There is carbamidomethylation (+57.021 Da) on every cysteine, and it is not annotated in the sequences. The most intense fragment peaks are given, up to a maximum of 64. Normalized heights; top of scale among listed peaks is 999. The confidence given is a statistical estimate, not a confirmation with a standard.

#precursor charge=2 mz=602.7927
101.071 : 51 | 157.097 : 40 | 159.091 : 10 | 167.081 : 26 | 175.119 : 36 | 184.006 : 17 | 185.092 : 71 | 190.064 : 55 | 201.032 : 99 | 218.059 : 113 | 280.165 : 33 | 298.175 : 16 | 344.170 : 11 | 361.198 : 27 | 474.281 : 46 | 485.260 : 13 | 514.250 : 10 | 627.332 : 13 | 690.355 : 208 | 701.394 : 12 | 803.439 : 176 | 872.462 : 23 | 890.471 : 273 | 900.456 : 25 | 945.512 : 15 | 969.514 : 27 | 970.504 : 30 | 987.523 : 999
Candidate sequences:
  GCPSLSELWR, 0.99
Modifications: only the fixed ones
Calculated mass: 1203.5706 Da
Error: +0.2 ppm
Matched intensity: 91%
Bonds covered: 7 of 9
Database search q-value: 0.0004
Measured neutral mass: 1203.571 Da
Order taken from the database: G1-C2, S6-E7
Fragment annotation: 175.119 (y1 +R) | 361.198 (y2 +W) | 474.281 (y3 +L) | 690.355 (y5 +SE) | 803.439 (y6 +L) | 890.471 (y7 +S) | 987.523 (y8 +P) | 218.059 (b2 +GC) | 344.170 (y2-NH3) | 872.462 (y7-H2O) | 969.514 (y8-H2O) | 970.504 (y8-NH3) | 485.260 (y8-H2O++) | 190.064 (a2) | 157.097 (PS-CO internal) | 167.081 (PS-H2O internal) | 185.092 (PS internal) | 280.165 (PSL-H2O internal) | 298.175 (PSL internal) | 514.250 (PSLSE internal) | 627.332 (PSLSEL internal) | 159.091 (imm. W)

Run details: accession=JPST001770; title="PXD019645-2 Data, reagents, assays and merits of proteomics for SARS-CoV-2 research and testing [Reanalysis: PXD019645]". Digestion protease: trypsin. Note that the instrument was Orbitrap Fusion Lumos.